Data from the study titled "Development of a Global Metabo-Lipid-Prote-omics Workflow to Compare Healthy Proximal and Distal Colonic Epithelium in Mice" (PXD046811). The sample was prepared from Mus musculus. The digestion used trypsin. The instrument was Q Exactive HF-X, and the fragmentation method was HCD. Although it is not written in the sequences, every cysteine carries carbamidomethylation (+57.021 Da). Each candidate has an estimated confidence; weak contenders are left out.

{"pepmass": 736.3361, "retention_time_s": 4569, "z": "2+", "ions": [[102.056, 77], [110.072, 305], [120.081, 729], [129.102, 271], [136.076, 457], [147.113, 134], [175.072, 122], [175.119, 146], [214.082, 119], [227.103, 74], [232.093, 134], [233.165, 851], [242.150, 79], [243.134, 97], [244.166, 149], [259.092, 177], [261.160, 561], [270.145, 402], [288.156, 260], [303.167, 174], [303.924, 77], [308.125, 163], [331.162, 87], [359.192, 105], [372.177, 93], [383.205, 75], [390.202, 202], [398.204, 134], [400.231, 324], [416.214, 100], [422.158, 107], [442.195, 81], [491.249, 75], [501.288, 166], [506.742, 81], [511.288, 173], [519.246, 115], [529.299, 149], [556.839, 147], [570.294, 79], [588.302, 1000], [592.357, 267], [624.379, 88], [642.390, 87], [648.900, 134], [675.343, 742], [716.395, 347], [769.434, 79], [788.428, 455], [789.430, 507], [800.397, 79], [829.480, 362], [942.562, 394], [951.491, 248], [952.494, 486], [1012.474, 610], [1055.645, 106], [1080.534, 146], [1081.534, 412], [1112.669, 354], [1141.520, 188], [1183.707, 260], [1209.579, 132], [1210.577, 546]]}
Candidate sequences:
- SSGVEPDDYFLSR (confident, 99%)
PTMs: none
Chemical formula: C64H94N16O24
Monoisotopic mass: 1470.6627 Da
Precursor error: -3.4 ppm
Explained intensity: 19%
Bond coverage: 6 of 12
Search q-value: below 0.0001
Protein match: Nuclease EXOG, mitochondrial (Exog, Q8C163)
Position in protein: 334-346
Residues whose order the peaks leave open: P6-D7, D8-S12
Fragment ions:
immonium E 102.056
immonium F 120.081
immonium Y 136.076
b2 175.072
y1 175.119
b3-H2O 214.082
b3 232.093
a4 303.167
b4 331.162
b5-H2O 442.195
y8++ 506.742
y6 800.397
y8 1012.474
y9 1141.520
Probably co-isolated: SSIAGLLLKPTNEK [z=2] - y1 147.113, b3 288.156, b4 359.192, y3 390.202, b5 416.214, y4 491.249, b6 529.299, y5 588.302, y6 716.395, y7 829.480, y8 942.562, y9 1055.645, y10 1112.669, y11 1183.707